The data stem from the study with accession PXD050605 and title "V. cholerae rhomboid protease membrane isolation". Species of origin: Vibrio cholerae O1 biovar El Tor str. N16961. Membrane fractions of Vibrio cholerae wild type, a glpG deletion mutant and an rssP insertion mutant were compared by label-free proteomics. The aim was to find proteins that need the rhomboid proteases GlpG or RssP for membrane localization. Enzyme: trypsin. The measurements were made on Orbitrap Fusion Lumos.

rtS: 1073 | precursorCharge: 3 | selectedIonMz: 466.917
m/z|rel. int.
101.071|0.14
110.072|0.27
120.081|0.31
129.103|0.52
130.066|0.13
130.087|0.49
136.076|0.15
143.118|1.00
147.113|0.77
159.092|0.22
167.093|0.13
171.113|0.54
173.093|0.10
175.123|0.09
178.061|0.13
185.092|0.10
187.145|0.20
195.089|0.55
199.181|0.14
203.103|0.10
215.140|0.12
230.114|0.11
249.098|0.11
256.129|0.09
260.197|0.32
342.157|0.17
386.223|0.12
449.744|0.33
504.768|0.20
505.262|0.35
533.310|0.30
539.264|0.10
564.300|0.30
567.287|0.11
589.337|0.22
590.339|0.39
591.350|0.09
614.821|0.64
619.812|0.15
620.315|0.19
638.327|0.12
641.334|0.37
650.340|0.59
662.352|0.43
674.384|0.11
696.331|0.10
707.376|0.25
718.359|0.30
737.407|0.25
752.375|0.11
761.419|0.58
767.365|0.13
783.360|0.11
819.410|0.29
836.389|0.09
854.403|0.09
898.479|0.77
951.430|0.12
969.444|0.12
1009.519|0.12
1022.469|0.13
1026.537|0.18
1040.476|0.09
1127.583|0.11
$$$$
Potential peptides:
1. VATTQHVESWLK | 99%
PTMs: none | Elemental formula: C63H99N17O19 | Theoretical neutral mass: 1397.7303 Da | Matched intensity: 64% | Bond coverage: 10 of 11 | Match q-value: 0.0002 | Taxon: Vibrio cholerae | Residues the ladder does not order: S9-W10
Fragment matches: 101.071: immonium Q, 110.072: immonium H, 129.103: y1-H2O, 130.087: y1-NH3, 143.118: a2, 147.113: y1, 159.092: immonium W, 171.113: b2, 173.093: int. AT, 185.092: int. TT-H2O, 203.103: int. TT, 230.114: int. TQ, 260.197: y2, 449.744: y7²⁺, 504.768: y8-H2O²⁺, 505.262: y8-NH3²⁺, 533.310: y4, 564.300: y9²⁺, 614.821: y10²⁺, 620.315: b6-H2O, 638.327: b6, 641.334: y11-H2O²⁺, 650.340: y11²⁺, 662.352: y5, 761.419: y6, 898.479: y7, 1009.519: y8-NH3, 1026.537: y8, 1127.583: y9